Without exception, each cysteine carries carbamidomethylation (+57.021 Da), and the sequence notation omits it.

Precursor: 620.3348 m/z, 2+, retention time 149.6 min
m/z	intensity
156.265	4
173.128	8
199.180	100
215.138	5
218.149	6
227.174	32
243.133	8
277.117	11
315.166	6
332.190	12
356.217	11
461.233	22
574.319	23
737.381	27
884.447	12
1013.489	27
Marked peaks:
mz,ion
199.180,a2
215.138,int. IE-CO
218.149,y2
227.174,b2
243.133,int. IE
277.117,int. EF
315.166,y3-NH3
332.190,y3
356.217,b3
461.233,y4
574.319,y5
737.381,y6
884.447,y7
1013.489,y8
ID: LIEFYLENAK
Confidence: very high, 99%
Modified residues: none
Formula: C59H90N12O17
Monoisotopic mass: 1238.6547 Da
Share of listed intensity explained: 96%
Bonds covered: 7 of 9
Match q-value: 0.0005
Measured neutral mass: 1238.655 Da

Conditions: The digestion used trypsin. The instrument was Q Exactive HF.